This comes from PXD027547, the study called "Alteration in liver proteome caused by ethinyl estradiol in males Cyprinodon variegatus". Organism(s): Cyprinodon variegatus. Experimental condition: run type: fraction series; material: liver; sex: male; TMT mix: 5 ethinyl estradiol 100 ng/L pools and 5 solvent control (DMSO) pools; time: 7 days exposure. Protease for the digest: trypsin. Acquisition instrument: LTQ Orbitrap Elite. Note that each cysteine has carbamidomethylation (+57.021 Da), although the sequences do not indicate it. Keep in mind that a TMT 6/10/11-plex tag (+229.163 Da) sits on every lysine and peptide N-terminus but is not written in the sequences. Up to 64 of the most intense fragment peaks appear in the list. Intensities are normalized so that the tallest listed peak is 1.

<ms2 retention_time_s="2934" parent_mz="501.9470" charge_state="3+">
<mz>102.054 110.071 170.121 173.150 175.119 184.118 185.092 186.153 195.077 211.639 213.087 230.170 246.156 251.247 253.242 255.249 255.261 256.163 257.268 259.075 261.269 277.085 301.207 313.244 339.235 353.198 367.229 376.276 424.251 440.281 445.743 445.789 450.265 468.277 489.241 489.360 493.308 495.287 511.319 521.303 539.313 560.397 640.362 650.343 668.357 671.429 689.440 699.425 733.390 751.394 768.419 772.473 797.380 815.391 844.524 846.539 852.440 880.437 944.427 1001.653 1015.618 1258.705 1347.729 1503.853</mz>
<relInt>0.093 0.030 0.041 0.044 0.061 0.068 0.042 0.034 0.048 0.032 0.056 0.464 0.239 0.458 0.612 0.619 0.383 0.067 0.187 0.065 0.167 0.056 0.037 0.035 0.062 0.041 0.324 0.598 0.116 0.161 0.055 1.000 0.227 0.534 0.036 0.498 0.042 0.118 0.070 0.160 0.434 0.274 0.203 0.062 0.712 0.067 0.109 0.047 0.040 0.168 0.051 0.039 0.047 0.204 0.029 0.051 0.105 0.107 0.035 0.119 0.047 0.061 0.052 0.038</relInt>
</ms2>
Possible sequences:
1. HTAEM(+15.99)EALK 99%
Molecular formula: C59[13C]8H112N14[15N]2O20S
Calculated mass: 1502.8169 Da
Backbone bonds with an ion: 8 of 8
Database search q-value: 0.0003
From protein: Apolipoprotein A-Ib (A0A3Q2D4Y7)
Position in protein: 150-158
Species: Cyprinodon variegatus
Stretches of unproven order: none
Annotation: [(376.276, "y1 +K"), (489.360, "y2 +L"), (560.397, "y3 +A"), (689.440, "y4 +E"), (367.229, "b1 +H"), (184.118, "b1++"), (468.277, "b2 +T"), (539.313, "b3 +A"), (668.357, "b4 +E"), (815.391, "b5 +M(+15.99)"), (944.427, "b6 +E"), (671.429, "y4-H2O"), (772.473, "y5-CH4SO"), (450.265, "b2-H2O"), (521.303, "b3-H2O"), (650.343, "b4-H2O"), (751.394, "b5-CH4SO"), (797.380, "b5-H2O"), (880.437, "b6-CH4SO"), (339.235, "a1"), (440.281, "a2"), (511.319, "a3"), (640.362, "a4"), (259.075, "internal EM(+15.99)-H2O"), (277.085, "internal EM(+15.99)"), (102.054, "immonium E"), (110.071, "immonium H"), (230.170, "whole tag")]